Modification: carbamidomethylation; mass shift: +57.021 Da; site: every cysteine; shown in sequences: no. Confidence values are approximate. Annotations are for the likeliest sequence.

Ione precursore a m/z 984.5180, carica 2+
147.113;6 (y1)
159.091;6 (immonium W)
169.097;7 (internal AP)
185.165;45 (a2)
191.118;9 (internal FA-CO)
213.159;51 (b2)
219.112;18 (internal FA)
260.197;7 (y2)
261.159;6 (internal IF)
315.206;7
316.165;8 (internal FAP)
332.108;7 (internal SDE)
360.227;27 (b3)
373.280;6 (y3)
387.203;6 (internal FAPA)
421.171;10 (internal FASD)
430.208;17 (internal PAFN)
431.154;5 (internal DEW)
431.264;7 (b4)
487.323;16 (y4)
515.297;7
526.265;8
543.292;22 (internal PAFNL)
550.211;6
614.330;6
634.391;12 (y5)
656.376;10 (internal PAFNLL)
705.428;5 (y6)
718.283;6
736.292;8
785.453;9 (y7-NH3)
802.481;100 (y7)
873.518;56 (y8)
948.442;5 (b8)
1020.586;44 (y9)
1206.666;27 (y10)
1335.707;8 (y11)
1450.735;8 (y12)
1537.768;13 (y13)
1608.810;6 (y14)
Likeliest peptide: VIFASDEWFAPAFNLLK, very high
Modified residues: none | Elemental formula: C97H138N20O24 | Precursor error: +1.1 ppm | Share of listed intensity explained: 92% | Bonds covered: 15 of 16 | Precursor neutral mass: 1967.021 Da | Residues the ladder does not order: V1-I2

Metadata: Sampled organism(s): Dicentrarchus labrax. Sample details: material: liver; time: 85 days of feeding. The peptides come from proteins digested with trypsin. Recorded on Q Exactive.